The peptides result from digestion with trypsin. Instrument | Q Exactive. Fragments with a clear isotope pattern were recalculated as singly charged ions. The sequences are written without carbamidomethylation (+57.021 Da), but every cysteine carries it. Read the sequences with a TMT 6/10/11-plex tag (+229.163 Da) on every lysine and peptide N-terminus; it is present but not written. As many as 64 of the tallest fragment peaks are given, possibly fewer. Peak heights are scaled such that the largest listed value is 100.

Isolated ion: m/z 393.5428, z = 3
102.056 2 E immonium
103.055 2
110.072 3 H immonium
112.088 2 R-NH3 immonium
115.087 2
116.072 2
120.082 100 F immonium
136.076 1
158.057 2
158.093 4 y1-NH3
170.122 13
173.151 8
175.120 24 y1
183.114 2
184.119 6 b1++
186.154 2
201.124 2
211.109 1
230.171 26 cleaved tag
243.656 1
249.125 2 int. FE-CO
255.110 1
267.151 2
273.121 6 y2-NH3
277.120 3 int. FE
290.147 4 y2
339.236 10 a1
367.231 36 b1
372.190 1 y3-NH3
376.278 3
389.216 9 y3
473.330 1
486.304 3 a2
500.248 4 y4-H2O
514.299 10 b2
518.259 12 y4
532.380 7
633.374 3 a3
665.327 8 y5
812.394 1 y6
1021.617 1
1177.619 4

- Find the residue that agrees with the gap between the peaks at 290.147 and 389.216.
  Subtraction gives 99.069, which matches the residue mass of valine (V) (99.068).

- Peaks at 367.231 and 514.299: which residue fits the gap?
  The two peaks differ by 147.068; this matches phenylalanine (F), residue mass 147.068.

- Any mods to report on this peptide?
  No.

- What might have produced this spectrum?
  HFFEVDR
Reliability: near certain

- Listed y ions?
  y1, y2, y3, y4, y5 and y6.

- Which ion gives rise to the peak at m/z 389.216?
  The peak at m/z 389.216 comes from y3, that is, the last 3 residues (VDR), charge 1+.